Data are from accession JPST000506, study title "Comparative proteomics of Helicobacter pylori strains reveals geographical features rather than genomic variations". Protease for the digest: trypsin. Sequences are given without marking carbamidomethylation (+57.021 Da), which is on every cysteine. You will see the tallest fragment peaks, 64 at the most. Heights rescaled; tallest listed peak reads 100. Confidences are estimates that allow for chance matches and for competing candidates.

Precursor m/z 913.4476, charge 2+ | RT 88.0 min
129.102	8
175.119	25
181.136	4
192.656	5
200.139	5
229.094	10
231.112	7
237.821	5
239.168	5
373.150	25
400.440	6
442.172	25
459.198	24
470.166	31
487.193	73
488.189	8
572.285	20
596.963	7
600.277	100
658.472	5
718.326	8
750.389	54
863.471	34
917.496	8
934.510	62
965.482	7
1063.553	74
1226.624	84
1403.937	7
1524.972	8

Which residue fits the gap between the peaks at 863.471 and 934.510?
The gap amounts to 71.039; the matching residue is alanine (A) at residue mass 71.037.

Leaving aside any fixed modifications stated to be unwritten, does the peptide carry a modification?
Yes, specifically cyclisation to pyroglutamate on the N-terminus.

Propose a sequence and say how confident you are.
{"[Gln->pyro-Glu]-QFNNLYEALGENFKR": "99%"}

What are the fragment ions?
* 175.119 = y1
* 229.094 = int(NN)
* 231.112 = a2
* 373.150 = b3
* 459.198 = a4
* 470.166 = b4-NH3
* 487.193 = b4
* 572.285 = a5
* 600.277 = b5
* 750.389 = y6
* 863.471 = y7
* 934.510 = y8
* 1063.553 = y9
* 1226.624 = y10